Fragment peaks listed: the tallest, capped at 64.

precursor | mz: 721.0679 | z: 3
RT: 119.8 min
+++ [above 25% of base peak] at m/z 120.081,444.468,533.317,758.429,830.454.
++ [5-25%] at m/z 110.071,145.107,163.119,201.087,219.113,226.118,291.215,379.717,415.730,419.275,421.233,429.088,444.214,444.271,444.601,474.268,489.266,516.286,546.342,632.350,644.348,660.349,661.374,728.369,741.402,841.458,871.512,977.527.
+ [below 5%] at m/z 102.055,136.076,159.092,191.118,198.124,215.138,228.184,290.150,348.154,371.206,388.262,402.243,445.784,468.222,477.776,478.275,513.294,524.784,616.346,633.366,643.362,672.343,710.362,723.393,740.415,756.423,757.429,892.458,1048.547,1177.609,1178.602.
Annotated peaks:
mz,ion
102.06,imm(E)
120.08,imm(F)
159.09,imm(W)
191.12,internal AF-CO
198.12,internal PQ-CO
201.09,internal AE
219.11,internal AF
226.12,internal PQ
290.15,internal AFA
291.22,y1
348.15,internal FAE
371.21,y5-NH3++
379.72,y5++
402.24,y2-NH3
419.28,y2
468.22,internal PQNQ
474.27,b3
516.29,y3-NH3
533.32,y3
632.35,a4
643.36,y4-H2O
644.35,y4-NH3
660.35,b4
661.37,y4
741.40,b5-H2O
758.43,y5
830.45,b6
871.51,y6
977.53,b7
1177.61,b9
Sequences that fit:
- [iTRAQ4plex]-TIDWVAFAEIIPQNQK[iTRAQ4plex]: secure
PTMs: an iTRAQ 4-plex tag on the N-terminus and an iTRAQ 4-plex tag on K16
Chemical formula: C95[13C]6H157N23[15N]2O27
Monoisotopic mass: 2160.1823 Da
Precursor mass error: -0.2 ppm
Explained intensity: 66%
Cleavages seen: 11 of 15
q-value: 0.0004
Organism: Homo sapiens
Measured neutral mass: 2160.182 Da
Order not shown by the fragments: T1-D3, V5-A6, A8-E9

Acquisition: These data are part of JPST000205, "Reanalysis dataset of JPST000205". The sample under study is from Homo sapiens. Recorded for this sample: strain: HCT116; material: cells; health: colorectal cancer; itraq mix: metastatic clone (116, 117) vs non-metastatic parent clone (114, 115). Protease used: trypsin. The measurements were made on LTQ Orbitrap Velos.